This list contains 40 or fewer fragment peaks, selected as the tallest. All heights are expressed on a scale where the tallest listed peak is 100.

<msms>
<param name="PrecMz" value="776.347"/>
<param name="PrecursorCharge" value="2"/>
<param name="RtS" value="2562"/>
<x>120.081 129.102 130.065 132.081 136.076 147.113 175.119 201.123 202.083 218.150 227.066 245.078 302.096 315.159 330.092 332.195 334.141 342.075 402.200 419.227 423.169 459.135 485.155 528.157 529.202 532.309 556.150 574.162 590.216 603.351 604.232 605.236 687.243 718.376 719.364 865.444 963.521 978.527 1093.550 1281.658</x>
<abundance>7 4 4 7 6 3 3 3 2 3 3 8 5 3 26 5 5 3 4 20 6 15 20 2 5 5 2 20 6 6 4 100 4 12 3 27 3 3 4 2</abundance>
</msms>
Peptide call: C(+39.99)WEDIFDAISNAK
Estimated probability: 75%
Close rivals: something unlisted (25%)
Neutral mass: 1550.679 Da
Peaks accounted for:
865.444: y8
330.092: b2
419.227: y4
574.162: b4
459.135: b3
718.376: y7
245.078: ED internal
120.081: immonium F
603.351: y6
332.195: y3
334.141: FDA internal
302.096: a2
532.309: y5
687.243: b5
129.102: y1-H2O
1093.550: y10
402.200: y4-NH3
227.066: ED-H2O internal
201.123: y2-NH3
147.113: y1
978.527: y9
218.150: y2
556.150: b4-H2O
202.083: SN internal

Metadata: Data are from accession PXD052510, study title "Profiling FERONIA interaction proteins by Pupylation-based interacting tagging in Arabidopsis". Sample from Arabidopsis thaliana. Recorded for this sample: strain: Col-0; extract: anti-FLAG immunoprecipitation of pupylated proteins. Cleavage enzyme: trypsin. The instrument in this experiment was Orbitrap Fusion Lumos; ions were fragmented by HCD.